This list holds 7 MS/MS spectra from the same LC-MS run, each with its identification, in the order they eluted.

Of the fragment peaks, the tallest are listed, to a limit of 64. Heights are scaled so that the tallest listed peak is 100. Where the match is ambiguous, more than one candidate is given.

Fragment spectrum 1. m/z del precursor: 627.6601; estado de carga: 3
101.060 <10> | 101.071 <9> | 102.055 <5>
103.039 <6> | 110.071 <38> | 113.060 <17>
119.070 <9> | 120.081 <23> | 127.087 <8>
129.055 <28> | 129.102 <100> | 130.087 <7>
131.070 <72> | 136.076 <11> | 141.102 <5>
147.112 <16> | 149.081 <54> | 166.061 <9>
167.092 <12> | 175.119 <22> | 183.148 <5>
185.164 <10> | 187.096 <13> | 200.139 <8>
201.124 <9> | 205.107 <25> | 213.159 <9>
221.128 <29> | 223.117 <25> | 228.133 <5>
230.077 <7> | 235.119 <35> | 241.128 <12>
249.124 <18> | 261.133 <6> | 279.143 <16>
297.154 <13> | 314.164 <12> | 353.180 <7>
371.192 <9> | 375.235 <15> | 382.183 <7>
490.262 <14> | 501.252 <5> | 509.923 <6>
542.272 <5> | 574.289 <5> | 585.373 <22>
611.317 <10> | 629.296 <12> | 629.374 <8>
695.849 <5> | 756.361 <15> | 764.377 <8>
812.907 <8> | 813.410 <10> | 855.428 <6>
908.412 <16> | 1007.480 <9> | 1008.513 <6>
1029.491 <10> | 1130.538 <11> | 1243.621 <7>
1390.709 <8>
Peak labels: 175.119 is y1; 375.235 is y3; 490.262 is y4; 314.164 is y5++; 756.361 is y6; 855.428 is y7; 1029.491 is y9; 1130.538 is y10; 1243.621 is y11; 1390.709 is y12; 695.849 is y12++; 764.377 is y13++; 812.907 is y14++; 542.272 is y14+++; 120.081 is b3-H2O++; 1008.513 is b10-H2O; 101.071 is a2; 382.183 is internal PHF; 102.055 is imm. E; 110.071 is imm. H; 813.410 is y14++ isotope
Peptide candidates:
#1 GAKPHFITSSVEHDSIR | 99%
Theoretical neutral mass: 1879.9541 Da; Intensity explained: 25%; Protein match: Selenocysteine lyase (SCLY, Q96I15); Protein positions: 133-149

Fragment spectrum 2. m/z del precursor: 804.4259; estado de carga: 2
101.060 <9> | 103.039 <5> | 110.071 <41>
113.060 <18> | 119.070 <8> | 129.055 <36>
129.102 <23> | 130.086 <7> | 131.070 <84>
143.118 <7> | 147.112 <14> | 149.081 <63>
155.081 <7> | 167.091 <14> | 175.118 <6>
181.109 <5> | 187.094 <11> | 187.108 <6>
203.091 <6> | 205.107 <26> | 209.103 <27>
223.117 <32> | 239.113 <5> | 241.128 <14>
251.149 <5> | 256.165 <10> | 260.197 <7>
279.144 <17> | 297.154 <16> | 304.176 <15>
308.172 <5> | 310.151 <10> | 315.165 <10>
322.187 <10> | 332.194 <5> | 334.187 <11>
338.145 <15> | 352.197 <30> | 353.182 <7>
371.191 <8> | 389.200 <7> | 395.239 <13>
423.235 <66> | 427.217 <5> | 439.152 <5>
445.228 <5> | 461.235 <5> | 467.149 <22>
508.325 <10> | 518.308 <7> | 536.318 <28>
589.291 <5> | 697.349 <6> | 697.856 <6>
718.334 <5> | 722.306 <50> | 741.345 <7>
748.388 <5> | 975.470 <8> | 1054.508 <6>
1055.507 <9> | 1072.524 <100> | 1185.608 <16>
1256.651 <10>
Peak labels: 147.112 is y1; 332.194 is y3; 461.235 is y4; 589.291 is y5; 718.334 is y6; 975.470 is y9; 1072.524 is y10; 1185.608 is y11; 1256.651 is y12; 697.349 is y13++; 352.197 is b3; 423.235 is b4; 536.318 is b5; 129.102 is y1-H2O; 130.086 is y1-NH3; 315.165 is y3-NH3; 1054.508 is y10-H2O; 1055.507 is y10-NH3; 334.187 is b3-H2O; 518.308 is b5-H2O; 395.239 is a4; 508.325 is a5; 310.151 is internal THA; 322.187 is internal HAL; 110.071 is imm. H; 697.856 is y13++ isotope
Peptide candidates:
#1 LTHALPGLSEQEGQK | 99%
Theoretical neutral mass: 1606.8315 Da; Intensity explained: 44%; Protein match: Glypican-1 (GPC1, P35052); Protein positions: 514-528

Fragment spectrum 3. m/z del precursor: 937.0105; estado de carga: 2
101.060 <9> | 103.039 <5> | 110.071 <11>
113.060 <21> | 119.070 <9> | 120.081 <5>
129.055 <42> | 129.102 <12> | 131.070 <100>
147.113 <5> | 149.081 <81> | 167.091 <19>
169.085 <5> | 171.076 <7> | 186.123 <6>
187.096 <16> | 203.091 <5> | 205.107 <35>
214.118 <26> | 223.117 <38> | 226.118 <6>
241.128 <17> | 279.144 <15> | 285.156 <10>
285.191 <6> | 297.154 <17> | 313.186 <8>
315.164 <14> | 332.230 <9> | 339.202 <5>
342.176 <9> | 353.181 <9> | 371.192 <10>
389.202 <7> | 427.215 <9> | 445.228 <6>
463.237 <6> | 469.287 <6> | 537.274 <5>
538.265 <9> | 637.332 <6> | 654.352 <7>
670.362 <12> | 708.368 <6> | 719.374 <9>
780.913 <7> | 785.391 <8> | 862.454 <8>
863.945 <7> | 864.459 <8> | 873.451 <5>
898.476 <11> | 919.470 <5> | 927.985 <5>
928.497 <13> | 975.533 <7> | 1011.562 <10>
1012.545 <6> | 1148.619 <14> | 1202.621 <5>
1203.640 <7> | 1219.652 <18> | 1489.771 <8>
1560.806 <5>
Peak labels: 147.113 is y1; 332.230 is y3; 469.287 is y4; 670.362 is y6; 785.391 is y7; 898.476 is y8; 1011.562 is y9; 1148.619 is y10; 1219.652 is y11; 1489.771 is y14; 1560.806 is y15; 780.913 is y15++; 214.118 is b3; 313.186 is b4; 654.352 is b8; 862.454 is b10; 975.533 is b11; 1203.640 is b13; 863.945 is b18++; 129.102 is y1-H2O; 1202.621 is y11-NH3; 537.274 is b7-H2O; 538.265 is b7-NH3; 637.332 is b8-NH3; 708.368 is b9-NH3; 186.123 is a3; 285.191 is a4; 927.985 is prec-H2O++; 928.497 is prec-NH3++; 285.156 is internal NVA; 342.176 is internal VAGN; 110.071 is imm. H
Peptide candidates:
#1 GGVVAGNVAHILDSNHGKK | 90%
Theoretical neutral mass: 1871.9966 Da; Intensity explained: 34%; Protein match: Superkiller complex protein 3 (SKIC3, Q6PGP7); Protein positions: 1213-1231

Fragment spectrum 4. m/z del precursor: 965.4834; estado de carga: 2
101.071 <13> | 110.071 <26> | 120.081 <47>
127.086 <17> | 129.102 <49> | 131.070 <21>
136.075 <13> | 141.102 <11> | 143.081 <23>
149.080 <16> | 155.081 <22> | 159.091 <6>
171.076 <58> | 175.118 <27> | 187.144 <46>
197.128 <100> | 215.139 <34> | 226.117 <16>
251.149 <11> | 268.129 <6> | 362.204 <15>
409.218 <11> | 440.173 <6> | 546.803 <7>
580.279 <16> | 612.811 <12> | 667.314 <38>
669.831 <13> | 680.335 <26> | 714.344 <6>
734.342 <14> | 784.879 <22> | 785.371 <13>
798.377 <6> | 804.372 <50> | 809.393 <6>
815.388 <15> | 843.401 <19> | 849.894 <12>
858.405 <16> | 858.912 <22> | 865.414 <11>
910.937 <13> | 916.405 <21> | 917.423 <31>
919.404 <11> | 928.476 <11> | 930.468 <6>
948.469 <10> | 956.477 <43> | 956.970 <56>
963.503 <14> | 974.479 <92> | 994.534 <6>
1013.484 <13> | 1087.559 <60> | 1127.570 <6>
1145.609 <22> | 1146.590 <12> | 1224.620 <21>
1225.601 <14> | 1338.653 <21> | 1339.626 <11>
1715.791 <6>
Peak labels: 175.118 is y1; 409.218 is y3; 580.279 is y5; 667.314 is y6; 804.372 is y7; 974.479 is y9; 1087.559 is y10; 1224.620 is y11; 612.811 is y11++; 1338.653 is y12; 669.831 is y12++; 784.879 is y14++; 1715.791 is y15; 858.405 is y15++; 215.139 is b2; 362.204 is b3; 843.401 is b7; 956.477 is b8; 849.894 is y15-NH3++; 197.128 is b2-H2O; 187.144 is a2; 956.970 is prec-NH3++; 251.149 is internal HL; 110.071 is imm. H; 120.081 is imm. F; 858.912 is y15++ isotope
Peptide candidates:
#1 TLFTENHLGLHSGNFSR | 99%
Theoretical neutral mass: 1928.9493 Da; Intensity explained: 59%; Protein match: Protein FAM83D (FAM83D, Q9H4H8); Protein positions: 553-569

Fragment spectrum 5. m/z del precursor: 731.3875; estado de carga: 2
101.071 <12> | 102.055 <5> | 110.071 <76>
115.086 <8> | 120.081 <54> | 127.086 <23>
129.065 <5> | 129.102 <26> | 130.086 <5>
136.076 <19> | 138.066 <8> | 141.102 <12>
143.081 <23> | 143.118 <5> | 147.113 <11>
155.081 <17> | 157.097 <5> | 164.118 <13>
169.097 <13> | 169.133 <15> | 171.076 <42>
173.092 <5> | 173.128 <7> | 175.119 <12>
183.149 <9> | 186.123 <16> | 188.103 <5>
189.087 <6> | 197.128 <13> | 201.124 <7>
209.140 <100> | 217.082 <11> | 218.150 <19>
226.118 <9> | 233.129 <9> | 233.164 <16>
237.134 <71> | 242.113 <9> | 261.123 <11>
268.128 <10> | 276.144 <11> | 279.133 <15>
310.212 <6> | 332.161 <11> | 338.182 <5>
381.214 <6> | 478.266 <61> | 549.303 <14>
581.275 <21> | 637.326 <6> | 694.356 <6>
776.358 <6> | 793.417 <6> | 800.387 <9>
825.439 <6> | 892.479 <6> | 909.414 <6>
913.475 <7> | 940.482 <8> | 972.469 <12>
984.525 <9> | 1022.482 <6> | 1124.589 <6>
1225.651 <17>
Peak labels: 147.113 is y1; 218.150 is y2; 381.214 is y3; 478.266 is y4; 549.303 is y5; 825.439 is y7; 940.482 is y8; 1124.589 is y10; 1225.651 is y11; 237.134 is b2; 338.182 is b3; 637.326 is b6; 800.387 is b7; 913.475 is b8; 984.525 is b9; 129.102 is y1-H2O; 130.086 is y1-NH3; 201.124 is y2-NH3; 209.140 is a2; 141.102 is internal AP-CO; 155.081 is internal TA-H2O; 169.097 is internal AP; 173.092 is internal TA; 233.129 is internal PY-CO; 261.123 is internal PY; 332.161 is internal APY; 110.071 is imm. H; 136.076 is imm. Y
Peptide candidates:
#1 HVTALDYLAPYAK | 99%
Theoretical neutral mass: 1460.7664 Da; Intensity explained: 56%; Protein match: 60S ribosome subunit biogenesis protein NIP7 homolog (NIP7, Q9Y221); Protein positions: 82-94

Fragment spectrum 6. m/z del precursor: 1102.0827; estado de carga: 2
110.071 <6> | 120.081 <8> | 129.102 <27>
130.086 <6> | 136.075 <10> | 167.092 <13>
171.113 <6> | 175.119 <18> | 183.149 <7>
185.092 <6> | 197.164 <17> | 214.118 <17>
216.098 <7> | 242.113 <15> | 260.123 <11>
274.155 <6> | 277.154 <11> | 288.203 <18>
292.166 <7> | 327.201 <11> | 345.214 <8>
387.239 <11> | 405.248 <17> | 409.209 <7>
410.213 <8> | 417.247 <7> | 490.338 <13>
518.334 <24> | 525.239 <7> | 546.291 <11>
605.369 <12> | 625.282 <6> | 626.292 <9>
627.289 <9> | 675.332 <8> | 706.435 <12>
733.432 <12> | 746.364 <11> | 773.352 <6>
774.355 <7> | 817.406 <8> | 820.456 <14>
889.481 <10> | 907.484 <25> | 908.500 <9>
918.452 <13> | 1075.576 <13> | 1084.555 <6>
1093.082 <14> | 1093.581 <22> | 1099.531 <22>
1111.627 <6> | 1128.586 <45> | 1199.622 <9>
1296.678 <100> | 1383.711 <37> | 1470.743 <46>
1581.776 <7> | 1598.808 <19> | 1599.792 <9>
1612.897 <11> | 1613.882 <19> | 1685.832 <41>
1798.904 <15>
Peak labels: 175.119 is y1; 288.203 is y2; 417.247 is y3; 546.291 is y4; 675.332 is y5; 746.364 is y6; 817.406 is y7; 918.452 is y8; 1128.586 is y10; 1199.622 is y11; 1296.678 is y12; 1383.711 is y13; 1470.743 is y14; 1598.808 is y15; 1685.832 is y16; 1798.904 is y17; 292.166 is b2; 405.248 is b3; 518.334 is b4; 605.369 is b5; 733.432 is b6; 820.456 is b7; 907.484 is b8; 1075.576 is b10; 1581.776 is y15-NH3; 274.155 is b2-H2O; 387.239 is b3-H2O; 889.481 is b8-H2O; 490.338 is a4; 1093.082 is prec-H2O++; 1093.581 is prec-NH3++; 185.092 is internal SP; 216.098 is internal SQ; 277.154 is internal YL; 136.075 is imm. Y
Peptide candidates:
#1 KYLLSQSSPAPLTAAEEELR | 99%
Theoretical neutral mass: 2202.1532 Da; Intensity explained: 68%; Protein match: Twinfilin-1 (TWF1, Q12792); Protein positions: 136-155

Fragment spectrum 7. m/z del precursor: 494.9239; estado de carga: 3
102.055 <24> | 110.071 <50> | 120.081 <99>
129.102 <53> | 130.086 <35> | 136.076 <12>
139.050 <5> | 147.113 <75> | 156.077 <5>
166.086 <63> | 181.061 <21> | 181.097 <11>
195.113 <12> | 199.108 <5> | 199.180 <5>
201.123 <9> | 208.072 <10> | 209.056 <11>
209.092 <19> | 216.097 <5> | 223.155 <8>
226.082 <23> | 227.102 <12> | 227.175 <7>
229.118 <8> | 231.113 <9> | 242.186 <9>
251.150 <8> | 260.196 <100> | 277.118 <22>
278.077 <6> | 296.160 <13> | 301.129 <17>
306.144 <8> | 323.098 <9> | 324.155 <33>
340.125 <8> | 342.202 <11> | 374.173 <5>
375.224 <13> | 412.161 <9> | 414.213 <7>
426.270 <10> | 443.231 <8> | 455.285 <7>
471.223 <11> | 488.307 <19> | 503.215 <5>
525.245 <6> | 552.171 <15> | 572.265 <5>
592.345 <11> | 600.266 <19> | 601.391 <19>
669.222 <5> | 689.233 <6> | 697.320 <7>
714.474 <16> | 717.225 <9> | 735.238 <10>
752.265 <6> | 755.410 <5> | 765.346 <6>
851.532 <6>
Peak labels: 147.113 is y1; 260.196 is y2; 375.224 is y3; 488.307 is y4; 601.391 is y5; 714.474 is y6; 851.532 is y7; 426.270 is y7++; 226.082 is b2; 340.125 is b3; 129.102 is y1-H2O; 130.086 is y1-NH3; 242.186 is y2-H2O; 208.072 is b2-H2O; 209.056 is b2-NH3; 323.098 is b3-NH3; 752.265 is b6-NH3; 342.202 is internal LLD; 414.213 is internal YHI; 455.285 is internal ILLD; 102.055 is imm. E; 110.071 is imm. H; 136.076 is imm. Y
Peptide candidates:
#1 [-17.0265]-QNNEYHILLDIK | 99%
Theoretical neutral mass: 1481.7514 Da; Intensity explained: 49%; Protein match: Keratin, type I cytoskeletal 20 (KRT20, P35900); Protein positions: 349-360

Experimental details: Sample: Homo sapiens. Sample conditions: run type: fraction series; strain: MHCC97H; material: cells; health: hepatocellular carcinoma; method: Q Exactive, data-dependent LC-MS/MS. The experiment used HCD for fragmentation.